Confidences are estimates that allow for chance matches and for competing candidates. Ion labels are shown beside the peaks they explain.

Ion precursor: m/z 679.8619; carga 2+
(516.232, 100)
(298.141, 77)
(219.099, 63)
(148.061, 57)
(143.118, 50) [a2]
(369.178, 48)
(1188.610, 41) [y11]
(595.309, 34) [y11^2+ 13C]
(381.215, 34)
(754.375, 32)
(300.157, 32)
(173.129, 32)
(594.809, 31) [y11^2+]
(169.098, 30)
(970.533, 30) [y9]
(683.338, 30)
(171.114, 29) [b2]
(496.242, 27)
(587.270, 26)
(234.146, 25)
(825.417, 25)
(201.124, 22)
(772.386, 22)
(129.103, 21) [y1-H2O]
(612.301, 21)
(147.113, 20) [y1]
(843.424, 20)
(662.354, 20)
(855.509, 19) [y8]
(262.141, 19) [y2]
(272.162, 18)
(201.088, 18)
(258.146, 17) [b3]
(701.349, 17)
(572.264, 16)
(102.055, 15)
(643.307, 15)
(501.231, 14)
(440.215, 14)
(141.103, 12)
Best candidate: AVSMDAGRPLVDK - 99%
PTMs: none; Molecular formula: C57H99N17O19S; Monoisotopic mass: 1357.7024 Da; Precursor error: +5.0 ppm; Bonds covered: 6 of 12; Taxon: Methanococcus maripaludis; Stretches of unproven order: A1-V2, A6-V11
Probably mixed in: TVAASEAAAAPAEAE, 2+, precursor 679.83. Ions: y1 148.061, b2 201.124, y2 219.099, b3 272.162, y5 516.232, y6 587.270, b8 701.349, b9 772.386, b10 843.424

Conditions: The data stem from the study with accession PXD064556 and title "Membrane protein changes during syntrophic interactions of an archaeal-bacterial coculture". Organisms in this study: Nitratidesulfovibrio vulgaris str. Hildenborough and Methanococcus maripaludis S2. Sample details: material: whole cells; medium: CCMA medium, anaerobic, 37 °C; time: stationary phase. Protease used: trypsin. Recorded with HCD fragmentation (instrument: Orbitrap Exploris 480).